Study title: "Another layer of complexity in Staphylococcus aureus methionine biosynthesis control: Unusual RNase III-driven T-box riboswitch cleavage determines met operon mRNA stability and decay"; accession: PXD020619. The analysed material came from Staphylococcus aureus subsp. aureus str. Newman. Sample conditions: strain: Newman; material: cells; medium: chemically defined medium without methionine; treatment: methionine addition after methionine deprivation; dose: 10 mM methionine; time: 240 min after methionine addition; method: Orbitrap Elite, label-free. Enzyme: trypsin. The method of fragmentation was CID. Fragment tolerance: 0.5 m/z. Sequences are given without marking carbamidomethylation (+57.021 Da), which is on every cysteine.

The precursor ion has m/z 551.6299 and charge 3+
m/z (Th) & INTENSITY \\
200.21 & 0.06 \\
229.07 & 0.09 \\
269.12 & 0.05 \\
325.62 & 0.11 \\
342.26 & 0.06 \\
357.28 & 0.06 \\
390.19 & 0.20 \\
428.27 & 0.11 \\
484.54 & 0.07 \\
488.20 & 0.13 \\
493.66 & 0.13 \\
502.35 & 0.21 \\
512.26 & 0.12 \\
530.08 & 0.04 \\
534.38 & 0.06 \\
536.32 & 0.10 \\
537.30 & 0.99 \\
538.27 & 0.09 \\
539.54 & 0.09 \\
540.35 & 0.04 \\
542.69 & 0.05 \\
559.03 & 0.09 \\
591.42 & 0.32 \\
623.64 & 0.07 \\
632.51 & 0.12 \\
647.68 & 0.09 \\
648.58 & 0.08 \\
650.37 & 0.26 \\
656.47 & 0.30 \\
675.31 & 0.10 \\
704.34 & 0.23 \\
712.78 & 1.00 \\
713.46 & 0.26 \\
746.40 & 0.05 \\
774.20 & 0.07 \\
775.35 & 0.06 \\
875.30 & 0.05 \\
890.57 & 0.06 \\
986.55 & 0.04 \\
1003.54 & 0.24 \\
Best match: NNIDKTFGLIFSQR - 99%
Mods: none
Elemental formula: C74H117N21O22
Precursor error: -0.2 ppm
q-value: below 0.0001
Species: Staphylococcus aureus
Observed mass: 1651.868 Da
Order not shown by the fragments: D4-T6, F7-G8, S12-R14
Assignments:
mz,ion
390.19,y3
537.30,y4
269.12,y4++
650.37,y5
325.62,y5++
484.54,y8++
656.47,y11++
712.78,y12++
229.07,b2
342.26,b3
890.57,b8
1003.54,b9
502.35,b9++
559.03,b10++
632.51,b11++
746.40,y6-NH3
986.55,b9-NH3
704.34,y12-NH3++ or y12-H2O++
538.27,y4 M+1